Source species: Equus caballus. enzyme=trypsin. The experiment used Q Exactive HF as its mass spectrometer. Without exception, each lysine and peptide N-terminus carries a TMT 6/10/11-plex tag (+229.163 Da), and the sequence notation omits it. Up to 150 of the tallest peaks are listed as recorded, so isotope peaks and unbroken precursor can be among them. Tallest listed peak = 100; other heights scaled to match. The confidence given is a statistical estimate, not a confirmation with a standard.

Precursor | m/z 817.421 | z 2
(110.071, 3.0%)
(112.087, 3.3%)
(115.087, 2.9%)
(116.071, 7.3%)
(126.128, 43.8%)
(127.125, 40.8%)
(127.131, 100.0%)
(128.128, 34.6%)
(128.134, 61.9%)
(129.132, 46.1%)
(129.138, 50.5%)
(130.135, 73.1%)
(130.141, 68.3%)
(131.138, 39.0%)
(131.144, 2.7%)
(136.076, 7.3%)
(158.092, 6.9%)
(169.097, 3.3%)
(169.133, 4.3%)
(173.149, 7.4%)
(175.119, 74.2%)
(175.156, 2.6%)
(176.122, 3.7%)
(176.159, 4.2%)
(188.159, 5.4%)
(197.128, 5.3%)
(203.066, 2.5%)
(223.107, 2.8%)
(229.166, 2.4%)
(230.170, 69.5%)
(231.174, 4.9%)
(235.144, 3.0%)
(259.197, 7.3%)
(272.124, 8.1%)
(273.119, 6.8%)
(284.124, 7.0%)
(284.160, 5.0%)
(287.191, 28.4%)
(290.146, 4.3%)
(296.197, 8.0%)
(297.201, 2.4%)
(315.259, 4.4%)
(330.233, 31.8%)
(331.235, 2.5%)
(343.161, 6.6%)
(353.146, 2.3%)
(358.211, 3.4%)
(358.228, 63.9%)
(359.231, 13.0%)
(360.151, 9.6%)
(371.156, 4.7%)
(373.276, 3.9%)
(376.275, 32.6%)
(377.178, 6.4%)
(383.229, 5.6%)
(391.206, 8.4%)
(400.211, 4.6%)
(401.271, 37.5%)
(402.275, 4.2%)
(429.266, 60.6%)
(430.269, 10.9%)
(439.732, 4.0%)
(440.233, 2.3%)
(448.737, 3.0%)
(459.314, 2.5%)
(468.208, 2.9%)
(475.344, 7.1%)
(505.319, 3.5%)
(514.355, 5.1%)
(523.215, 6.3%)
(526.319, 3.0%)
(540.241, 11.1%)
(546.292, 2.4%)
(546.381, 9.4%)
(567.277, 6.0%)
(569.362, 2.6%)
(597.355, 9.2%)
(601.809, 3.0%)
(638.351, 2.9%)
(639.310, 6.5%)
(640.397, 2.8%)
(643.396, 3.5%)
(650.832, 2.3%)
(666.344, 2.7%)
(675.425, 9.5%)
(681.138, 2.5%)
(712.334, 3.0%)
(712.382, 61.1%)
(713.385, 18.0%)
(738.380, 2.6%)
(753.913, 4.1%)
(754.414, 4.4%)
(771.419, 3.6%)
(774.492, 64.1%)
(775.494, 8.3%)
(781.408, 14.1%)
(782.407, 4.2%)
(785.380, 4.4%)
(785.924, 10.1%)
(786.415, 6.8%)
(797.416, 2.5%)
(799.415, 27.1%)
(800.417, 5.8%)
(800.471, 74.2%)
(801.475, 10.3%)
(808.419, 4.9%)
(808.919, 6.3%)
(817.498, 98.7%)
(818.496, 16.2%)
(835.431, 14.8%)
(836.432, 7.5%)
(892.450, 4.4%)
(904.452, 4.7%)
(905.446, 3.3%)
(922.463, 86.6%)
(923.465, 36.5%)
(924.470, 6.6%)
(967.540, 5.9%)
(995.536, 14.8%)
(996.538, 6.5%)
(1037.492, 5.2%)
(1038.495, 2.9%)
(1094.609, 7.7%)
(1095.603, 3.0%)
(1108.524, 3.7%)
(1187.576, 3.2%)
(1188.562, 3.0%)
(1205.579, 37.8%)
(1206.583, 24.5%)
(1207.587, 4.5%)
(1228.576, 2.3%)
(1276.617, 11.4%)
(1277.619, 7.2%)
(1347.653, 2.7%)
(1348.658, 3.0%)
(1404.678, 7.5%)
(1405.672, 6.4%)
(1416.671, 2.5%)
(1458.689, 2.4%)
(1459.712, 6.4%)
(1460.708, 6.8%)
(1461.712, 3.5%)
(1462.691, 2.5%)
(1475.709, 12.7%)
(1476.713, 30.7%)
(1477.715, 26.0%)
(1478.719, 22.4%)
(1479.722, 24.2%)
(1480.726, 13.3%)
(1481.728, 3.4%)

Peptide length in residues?
It contains 14 residues.

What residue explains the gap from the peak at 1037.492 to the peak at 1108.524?
Taking the difference yields 71.032, in agreement with alanine (A), residue mass 71.037.

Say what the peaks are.
175.119 is y1, 290.146 is y2, 377.178 is y3, 540.241 is y4, 639.310 is y5, 738.380 is y6, 835.431 is y7, 922.463 is y8, 1037.492 is y9, 1108.524 is y10, 1205.579 is y11, 1276.617 is y12, 1347.653 is y13, 287.191 is b1, 358.228 is b2, 429.266 is b3, 526.319 is b4, 597.355 is b5, 712.382 is b6, 799.415 is b7, 995.536 is b9, 1094.609 is b10, 158.092 is y1-NH3, 273.119 is y2-NH3, 360.151 is y3-NH3, 523.215 is y4-NH3, 904.452 is y8-H2O, 1187.576 is y11-H2O, 1188.562 is y11-NH3, 781.408 is b7-H2O, 259.197 is a1, 330.233 is a2, 401.271 is a3, 569.362 is a5, 771.419 is a7, 967.540 is a9, 808.419 is p-H2O++, 169.097 is AP internal, 169.133 is PV-CO internal, 197.128 is PV internal, 203.066 is DS internal, 284.124 is PAD internal, 284.160 is SPV internal, 296.197 is PVV internal, 371.156 is PADS internal, 383.229 is SPVV internal, 468.208 is PADSP internal, 546.292 is PVVYS internal, 567.277 is PADSPV internal, 112.087 is immonium R-NH3, 136.076 is immonium Y, 230.170 is cleaved tag, 126.128 is reporter, 127.125 is reporter, 127.131 is reporter, 128.128 is reporter, 128.134 is reporter, 129.132 is reporter, 129.138 is reporter, 130.135 is reporter, 130.141 is reporter, 131.138 is reporter, 131.144 is reporter, 176.122 is y1 13C, 231.174 is cleaved tag 13C, 297.201 is PVV internal 13C, 331.235 is a2 13C, 359.231 is b2 13C, 402.275 is a3 13C, 430.269 is b3 13C, 713.385 is b6 13C, 782.407 is b7-H2O 13C, 800.417 is b7 13C, 808.919 is p-H2O++ 13C, 836.432 is y7 13C, 923.465 is y8 13C, 924.470 is y8 13C2, 996.538 is b9 13C, 1038.495 is y9 13C, 1095.603 is b10 13C, 1206.583 is y11 13C, 1207.587 is y11 13C2, 1277.619 is y12 13C, 1348.658 is y13 13C

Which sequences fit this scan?
GAAPADSPVVYSDR, firm, 99%

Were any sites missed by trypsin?
Zero.

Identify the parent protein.
LIM and cysteine-rich domains protein 1 (LMCD1, A0A9L0SPP5), residues 269 to 282.